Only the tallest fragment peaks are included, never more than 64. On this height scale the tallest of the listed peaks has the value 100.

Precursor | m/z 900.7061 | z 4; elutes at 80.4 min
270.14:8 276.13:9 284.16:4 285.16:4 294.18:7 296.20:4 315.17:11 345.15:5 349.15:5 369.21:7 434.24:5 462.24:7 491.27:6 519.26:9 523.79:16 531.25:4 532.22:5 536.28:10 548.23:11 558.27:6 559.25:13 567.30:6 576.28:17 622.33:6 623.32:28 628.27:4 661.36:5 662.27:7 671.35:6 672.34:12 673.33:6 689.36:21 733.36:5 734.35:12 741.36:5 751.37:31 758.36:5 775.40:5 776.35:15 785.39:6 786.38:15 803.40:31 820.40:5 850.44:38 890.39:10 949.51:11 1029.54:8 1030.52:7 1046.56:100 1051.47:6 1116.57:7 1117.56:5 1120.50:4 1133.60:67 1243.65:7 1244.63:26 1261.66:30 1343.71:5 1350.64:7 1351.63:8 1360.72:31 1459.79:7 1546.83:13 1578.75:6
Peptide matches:
#1 NISGFGINPFSTDLDFQSLSVVQSPVVQSNQFK: 0.99
Elemental formula: C162H247N41O52
Intensity explained: 82%
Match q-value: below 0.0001
Order taken from the database: N1-S3, G4-F5, P9-D13, L14-D15, F16-L19, N30-Q31, F32-K33
Ions assigned: 276.13 internal-FQ | 284.16 internal-SPV | 285.16 internal-GIN | 294.18 y_2 | 296.20 internal-PVV | 315.17 b_3 | 349.15 internal-SGFG | 519.26 b_5 | 523.79 y_9++ | 536.28 y_4 | 558.27 b_6-H2O | 559.25 b_6-NH3 | 567.30 y_10++ | 576.28 b_6 | 622.33 y_11-H2O++ | 623.32 y_5 | 671.35 b_7-H2O | 672.34 b_7-NH3 | 689.36 b_7 | 733.36 y_6-H2O | 734.35 y_6-NH3 | 751.37 y_6 | 785.39 b_8-H2O | 786.38 b_8-NH3 | 803.40 b_8 | 850.44 y_7 | 949.51 y_8 | 1029.54 y_9-NH3 | 1046.56 y_9 | 1116.57 y_10-NH3 | 1133.60 y_10 | 1243.65 y_11-H2O | 1244.63 y_11-NH3 | 1261.66 y_11 | 1343.71 y_12-NH3 | 1350.64 b_13 | 1351.63 b_13 13C | 1360.72 y_12 | 1459.79 y_13 | 1546.83 y_14 | 1578.75 b_15

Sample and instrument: Material from Maribacter sp. MAR_2009_72 was analysed. Sample details: strain: MAR_2009_72 (DSM 29384); material: cells; medium: HaHa_100V with 0.3 g/L casamino acids; treatment: galactose; dose: 2 g/L; time: harvest at OD600 0.25. The digesting enzyme was trypsin. Setup: Q Exactive HF, HCD.